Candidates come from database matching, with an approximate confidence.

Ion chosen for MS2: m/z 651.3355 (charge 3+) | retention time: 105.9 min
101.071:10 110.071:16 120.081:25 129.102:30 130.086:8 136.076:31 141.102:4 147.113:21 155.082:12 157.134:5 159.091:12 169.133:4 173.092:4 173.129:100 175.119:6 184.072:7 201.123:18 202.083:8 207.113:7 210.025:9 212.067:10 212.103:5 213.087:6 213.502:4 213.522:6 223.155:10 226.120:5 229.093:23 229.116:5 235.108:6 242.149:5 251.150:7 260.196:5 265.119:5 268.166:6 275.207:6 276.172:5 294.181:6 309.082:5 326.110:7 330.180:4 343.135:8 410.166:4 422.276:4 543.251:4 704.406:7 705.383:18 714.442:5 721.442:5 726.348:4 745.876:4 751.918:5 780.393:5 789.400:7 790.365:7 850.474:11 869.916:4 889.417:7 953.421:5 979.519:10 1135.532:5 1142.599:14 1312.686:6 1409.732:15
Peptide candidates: {"TVNNNPGLYEEWLFKK": "99%"}
Chemical formula: C91H134N22O26
Error: +0.4 ppm
Intensity explained: 63%
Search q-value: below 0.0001
Peak identities:
| m/z | ion |
|---|---|
| 173.13 | a2 |
| 136.08 | imm. Y |
| 129.10 | y1-18 |
| 120.08 | imm. F |
| 229.09 | internal-NN |
| 147.11 | y1 |
| 201.12 | b2 |
| 705.38 | y11^2 |
| 1409.73 | y11 |
| 1142.60 | y8 |
| 159.09 | imm. W |
| 155.08 | internal-PG |
| 850.47 | y6 |
| 979.52 | y7 |
| 130.09 | y1-17 |
| 343.14 | internal-NNN |
| 704.41 | y5-17 |
| 1312.69 | y10 |
| 268.17 | internal-PGL |
| 275.21 | y2 |
| 721.44 | y5 |
| 212.10 | internal-NP |
| 276.17 | internal-FK |
| 422.28 | y3 |
| 543.25 | b5 |

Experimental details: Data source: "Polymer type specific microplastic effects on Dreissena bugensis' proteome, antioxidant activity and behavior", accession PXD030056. Sample source (organism): Dreissena rostriformis bugensis. Quagga mussels (Dreissena bugensis) were exposed for nine days to microplastic particles of polyamide, polyethylene terephthalate, polystyrene or polylactic acid, or to ground mussel shell as a natural particle control. Behaviour, antioxidant enzyme activity and the digestive gland proteome were compared between exposure groups. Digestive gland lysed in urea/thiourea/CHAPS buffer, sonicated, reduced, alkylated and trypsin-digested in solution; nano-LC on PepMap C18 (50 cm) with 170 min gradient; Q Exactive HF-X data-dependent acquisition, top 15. Sample details: material: digestive gland. Digestion enzyme: trypsin. The data come from Q Exactive HF-X.